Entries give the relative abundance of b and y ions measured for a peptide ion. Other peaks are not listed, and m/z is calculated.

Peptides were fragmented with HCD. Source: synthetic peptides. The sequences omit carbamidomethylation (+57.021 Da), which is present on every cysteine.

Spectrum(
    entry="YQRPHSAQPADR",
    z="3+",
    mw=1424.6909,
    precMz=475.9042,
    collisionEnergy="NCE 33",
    peakList=[(175.119,28,"y1"),(181.095,10,"y3++"),(229.622,17,"y4++"),(341.675,17,"b5++"),(361.183,18,"y3"),(385.191,32,"b6++"),(420.709,18,"b7++"),(441.215,9,"y8++"),(448.230,10,"b3"),(458.236,100,"y4"),(484.738,14,"b8++"),(567.792,15,"y10++"),(586.294,18,"y5"),(631.821,12,"y11++"),(657.331,14,"y6"),(682.342,15,"b5"),(744.363,16,"y7"),(840.411,10,"b7"),(968.470,10,"b8")]
)

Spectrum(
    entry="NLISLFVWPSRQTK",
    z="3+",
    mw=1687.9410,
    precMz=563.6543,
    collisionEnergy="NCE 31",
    peakList=[(147.113,38,"y1"),(228.134,33,"b2"),(341.218,10,"b3"),(451.746,14,"y7++"),(574.814,13,"y9++"),(619.352,9,"y5"),(631.356,12,"y10++"),(674.872,67,"y11++"),(716.405,100,"y6"),(731.414,63,"y12++"),(902.484,54,"y7"),(1001.553,15,"y8")]
)

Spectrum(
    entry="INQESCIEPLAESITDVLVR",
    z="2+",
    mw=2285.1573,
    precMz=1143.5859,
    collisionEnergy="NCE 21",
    peakList=[(175.119,21,"y1"),(228.134,1,"b2"),(274.187,12,"y2"),(356.193,7,"b3"),(387.271,22,"y3"),(485.235,15,"b4"),(486.340,6,"y4"),(572.267,6,"b5"),(601.367,9,"y5"),(702.414,18,"y6"),(732.298,11,"b6"),(815.499,3,"y7"),(845.382,29,"b7"),(901.472,2,"y16++"),(902.531,18,"y8"),(974.425,56,"b8"),(1030.022,22,"y18++"),(1031.573,18,"y9"),(1071.478,2,"b9"),(1087.044,6,"y19++"),(1102.610,20,"y10"),(1184.562,12,"b10"),(1255.599,11,"b11"),(1312.747,100,"y12"),(1384.641,6,"b12"),(1441.790,51,"y13"),(1471.673,2,"b13"),(1554.874,11,"y14"),(1584.757,3,"b14"),(1714.904,8,"y15"),(1801.936,9,"y16"),(1899.900,5,"b17"),(1930.979,2,"y17")]
)

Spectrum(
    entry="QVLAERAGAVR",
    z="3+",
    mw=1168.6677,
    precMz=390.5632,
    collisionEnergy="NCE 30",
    peakList=[(175.119,16,"y1"),(228.134,2,"b2"),(315.196,11,"y6++"),(349.203,2,"b6++"),(379.717,20,"y7++"),(402.246,4,"y4"),(415.236,82,"y8++"),(471.778,100,"y9++"),(473.283,8,"y5"),(521.312,12,"y10++"),(768.436,2,"b7")]
)

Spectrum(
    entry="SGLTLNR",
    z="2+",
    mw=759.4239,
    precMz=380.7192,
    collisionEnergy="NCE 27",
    peakList=[(145.061,10,"b2"),(175.119,9,"y1"),(252.150,3,"y4++"),(258.145,12,"b3"),(289.162,10,"y2"),(308.692,3,"y5++"),(359.193,4,"b4"),(402.246,32,"y3"),(503.294,100,"y4"),(616.378,18,"y5"),(673.399,14,"y6")]
)

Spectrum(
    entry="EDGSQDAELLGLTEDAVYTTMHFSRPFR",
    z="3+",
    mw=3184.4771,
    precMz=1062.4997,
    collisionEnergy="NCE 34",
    peakList=[(175.119,16,"y1"),(419.240,12,"y3"),(721.854,6,"y11++"),(806.906,62,"y13++"),(832.296,6,"b8"),(864.420,14,"y14++"),(928.941,6,"y15++"),(979.465,19,"y16++"),(1036.007,17,"y17++"),(1064.518,100,"y18++"),(1121.060,68,"y19++"),(1177.602,54,"y20++"),(1178.589,31,"y9"),(1242.123,31,"y21++"),(1277.642,22,"y22++"),(1335.155,29,"y23++")]
)

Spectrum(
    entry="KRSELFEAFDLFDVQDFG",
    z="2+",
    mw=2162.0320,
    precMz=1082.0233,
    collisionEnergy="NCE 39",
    peakList=[(223.108,27,"y2"),(285.203,11,"b2"),(466.193,4,"y4"),(501.278,30,"b4"),(554.793,11,"b9++"),(612.306,100,"b10++"),(614.362,24,"b5"),(668.848,9,"b11++"),(742.383,4,"b12++"),(761.430,31,"b6"),(799.896,17,"b13++"),(890.473,67,"b7"),(961.510,33,"b8"),(1108.579,17,"b9"),(1223.605,97,"b10"),(1336.690,7,"b11")]
)

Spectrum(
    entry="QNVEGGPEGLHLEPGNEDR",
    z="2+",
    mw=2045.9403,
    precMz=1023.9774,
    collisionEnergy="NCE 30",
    peakList=[(175.119,18,"y1"),(243.109,15,"b2"),(290.146,9,"y2"),(342.177,6,"b3"),(419.188,3,"y3"),(471.220,1,"b4"),(533.231,2,"y4"),(533.749,1,"y9++"),(590.253,4,"y5"),(618.802,2,"y11++"),(687.306,100,"y6"),(731.850,8,"y13++"),(760.360,7,"y14++"),(788.871,15,"y15++"),(811.358,1,"b8"),(816.348,28,"y7"),(853.392,7,"y16++"),(902.927,4,"y17++"),(929.432,23,"y8"),(959.948,1,"y18++"),(981.464,1,"b10"),(1066.491,32,"y9"),(1118.522,9,"b11"),(1179.575,4,"y10"),(1231.607,4,"b12"),(1236.597,14,"y11"),(1360.649,9,"b13"),(1365.639,1,"y12"),(1462.692,7,"y13"),(1519.714,3,"y14"),(1576.735,8,"y15"),(1705.778,1,"y16")]
)

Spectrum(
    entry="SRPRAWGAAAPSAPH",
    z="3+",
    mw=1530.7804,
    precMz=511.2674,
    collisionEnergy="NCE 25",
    peakList=[(156.077,11,"y1"),(244.140,1,"b2"),(249.151,1,"b4++"),(253.130,42,"y2"),(254.629,2,"y5++"),(290.148,1,"y6++"),(324.167,2,"y3"),(406.220,1,"b7++"),(411.199,1,"y4"),(441.738,1,"b8++"),(477.257,1,"b9++"),(508.251,4,"y5"),(512.775,7,"b10++"),(561.302,1,"b11++"),(579.289,1,"y6"),(604.818,14,"b12++"),(640.336,100,"b13++"),(644.831,3,"y13++"),(650.326,1,"y7"),(688.863,6,"b14++"),(721.363,1,"y8"),(778.384,1,"y9")]
)

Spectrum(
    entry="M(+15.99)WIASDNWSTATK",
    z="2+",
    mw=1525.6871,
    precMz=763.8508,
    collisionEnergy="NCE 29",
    peakList=[(147.113,4,"y1"),(248.160,7,"y2"),(319.198,7,"y3"),(334.122,75,"b2"),(420.245,12,"y4"),(447.206,71,"b3"),(507.277,15,"y5"),(518.243,6,"b4"),(605.275,1,"b5"),(693.357,6,"y6"),(807.400,12,"y7"),(922.427,11,"y8"),(1009.458,38,"y9"),(1020.424,1,"b8"),(1080.496,100,"y10"),(1193.580,52,"y11"),(1379.659,4,"y12")]
)